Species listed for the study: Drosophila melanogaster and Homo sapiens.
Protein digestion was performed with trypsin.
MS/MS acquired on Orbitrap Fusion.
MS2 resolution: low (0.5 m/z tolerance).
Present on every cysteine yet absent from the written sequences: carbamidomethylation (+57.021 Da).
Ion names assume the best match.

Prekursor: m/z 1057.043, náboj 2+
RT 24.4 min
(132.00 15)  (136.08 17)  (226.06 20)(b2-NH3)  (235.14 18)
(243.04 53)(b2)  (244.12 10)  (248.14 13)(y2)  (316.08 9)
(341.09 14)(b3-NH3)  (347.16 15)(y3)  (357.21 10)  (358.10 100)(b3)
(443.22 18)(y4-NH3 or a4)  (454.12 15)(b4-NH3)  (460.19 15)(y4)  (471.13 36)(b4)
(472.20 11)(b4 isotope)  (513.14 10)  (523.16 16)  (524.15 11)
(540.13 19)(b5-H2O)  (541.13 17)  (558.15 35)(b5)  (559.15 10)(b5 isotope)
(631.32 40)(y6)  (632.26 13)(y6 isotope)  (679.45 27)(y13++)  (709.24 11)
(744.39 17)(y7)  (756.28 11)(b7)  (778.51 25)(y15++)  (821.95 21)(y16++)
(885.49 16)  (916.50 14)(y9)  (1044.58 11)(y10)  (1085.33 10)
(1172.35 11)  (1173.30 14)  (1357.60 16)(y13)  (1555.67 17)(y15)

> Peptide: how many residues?
20 residues in total.

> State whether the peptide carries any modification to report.
No modifications to list.

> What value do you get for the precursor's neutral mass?
In daltons, 2112.071, from (m/z − 1.00728) × 2.

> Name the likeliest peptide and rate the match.
NQDLSPTPSEQTAIGNLVTK - confident

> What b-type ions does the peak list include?
b2, b3, b4, b5 and b7.

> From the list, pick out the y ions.
y2, y3, y4, y6, y7, y9, y10, y13, y15 and y16.

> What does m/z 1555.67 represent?
Ion: y15. m/z: 1555.67. Corresponds to the last 15 residues (PTPSEQTAIGNLVTK), charge 1+.

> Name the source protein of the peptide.
Interleukin enhancer-binding factor 2 homolog (CG5641, Q9VG73, Drosophila melanogaster), residues 61 to 80.